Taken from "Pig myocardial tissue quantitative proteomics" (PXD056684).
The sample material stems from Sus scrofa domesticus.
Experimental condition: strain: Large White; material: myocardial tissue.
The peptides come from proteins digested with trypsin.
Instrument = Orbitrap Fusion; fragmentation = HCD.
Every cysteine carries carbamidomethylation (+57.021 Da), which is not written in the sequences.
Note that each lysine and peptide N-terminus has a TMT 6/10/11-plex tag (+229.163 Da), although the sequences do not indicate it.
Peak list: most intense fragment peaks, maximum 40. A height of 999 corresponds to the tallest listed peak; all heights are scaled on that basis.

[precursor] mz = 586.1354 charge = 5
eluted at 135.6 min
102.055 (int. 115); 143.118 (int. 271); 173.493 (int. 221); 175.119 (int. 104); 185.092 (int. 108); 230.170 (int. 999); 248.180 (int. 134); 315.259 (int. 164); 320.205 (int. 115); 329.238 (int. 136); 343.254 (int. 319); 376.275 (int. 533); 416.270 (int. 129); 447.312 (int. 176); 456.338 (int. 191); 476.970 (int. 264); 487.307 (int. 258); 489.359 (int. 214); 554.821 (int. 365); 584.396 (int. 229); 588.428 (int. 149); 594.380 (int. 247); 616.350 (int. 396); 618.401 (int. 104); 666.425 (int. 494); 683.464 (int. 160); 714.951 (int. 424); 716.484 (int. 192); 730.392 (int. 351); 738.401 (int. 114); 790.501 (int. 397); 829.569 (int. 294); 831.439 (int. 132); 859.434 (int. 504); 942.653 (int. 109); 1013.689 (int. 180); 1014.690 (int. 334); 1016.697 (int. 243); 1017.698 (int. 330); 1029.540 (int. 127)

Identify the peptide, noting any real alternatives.
VSAENEIGIGDPSPPSKPVFAK
Chance of being right: 0.99
Alternatives: none close

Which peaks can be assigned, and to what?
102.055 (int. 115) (immonium E); 143.118 (int. 271) (?); 173.493 (int. 221) (?); 175.119 (int. 104) (?); 185.092 (int. 108) (internal PS); 230.170 (int. 999) (whole tag); 248.180 (int. 134) (?); 315.259 (int. 164) (?); 320.205 (int. 115) (?); 329.238 (int. 136) (b1); 343.254 (int. 319) (?); 376.275 (int. 533) (y1); 416.270 (int. 129) (b2); 447.312 (int. 176) (y2); 456.338 (int. 191) (?); 476.970 (int. 264) (y9+++); 487.307 (int. 258) (b3); 489.359 (int. 214) (?); 554.821 (int. 365) (?); 584.396 (int. 229) (?); 588.428 (int. 149) (?); 594.380 (int. 247) (y3); 616.350 (int. 396) (b4); 618.401 (int. 104) (?); 666.425 (int. 494) (y8++); 683.464 (int. 160) (?); 714.951 (int. 424) (y9++); 716.484 (int. 192) (?); 730.392 (int. 351) (b5); 738.401 (int. 114) (?); 790.501 (int. 397) (y5); 829.569 (int. 294) (?); 831.439 (int. 132) (a6); 859.434 (int. 504) (b6); 942.653 (int. 109) (?); 1013.689 (int. 180) (?); 1014.690 (int. 334) (?); 1016.697 (int. 243) (?); 1017.698 (int. 330) (?); 1029.540 (int. 127) (b8)

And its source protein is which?
Titin (A0A480SN35), residues 11861 to 11882; the same sequence is also encoded elsewhere (other genes: 19).

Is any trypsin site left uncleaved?
No, none.